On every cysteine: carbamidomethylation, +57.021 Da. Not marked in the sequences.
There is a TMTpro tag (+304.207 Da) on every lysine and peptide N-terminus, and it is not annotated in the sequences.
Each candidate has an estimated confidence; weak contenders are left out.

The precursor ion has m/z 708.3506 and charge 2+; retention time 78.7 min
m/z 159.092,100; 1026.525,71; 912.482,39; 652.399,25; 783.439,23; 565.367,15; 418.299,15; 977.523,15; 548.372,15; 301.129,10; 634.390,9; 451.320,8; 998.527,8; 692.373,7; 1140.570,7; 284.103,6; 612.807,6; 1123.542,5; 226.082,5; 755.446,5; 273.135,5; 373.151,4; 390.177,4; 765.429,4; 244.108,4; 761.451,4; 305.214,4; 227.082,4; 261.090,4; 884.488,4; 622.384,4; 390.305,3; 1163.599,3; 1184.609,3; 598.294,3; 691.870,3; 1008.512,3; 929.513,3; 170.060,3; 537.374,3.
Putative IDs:
* LFSMENWGGA (confidence 99%)
Modified residues: only the fixed ones
Molecular formula: C58[13C]7H95N13[15N]2O18S
Calculated mass: 1414.6876 Da
Cleavages seen: 6 of 9
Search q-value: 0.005
Order not shown by the fragments: W7-A10
Ions assigned: W immonium (159.092), WG internal (244.108), ME internal (261.090), NW-CO internal (273.135), NW internal (301.129), intact tag (305.214), y4 (390.177), a1 (390.305), b1 (418.299), a2 (537.374), b2 (565.367), b3-H2O (634.390), b3 (652.399), a4 (755.446), b4-H2O (765.429), b4 (783.439), a5 (884.488), b5 (912.482), a6 (998.527), b6-H2O (1008.512), b6 (1026.525)

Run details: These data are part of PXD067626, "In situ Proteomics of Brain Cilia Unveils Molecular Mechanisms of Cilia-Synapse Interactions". In terms of species, the sample is from Mus musculus. Streptavidin bead enrichment of biotinylated proteins, on-bead trypsin digestion, TMTpro labelling, pooling, high-pH reversed-phase fractionation (6 or 12 fractions); nanoLC on Accucore C18 with FAIMS on Orbitrap Exploris 480 or Ascend, HCD MS2. Conditions of this sample: extract: streptavidin-enriched biotinylated proteins; fraction: fraction 8. The digest was prepared with trypsin. These are HCD spectra.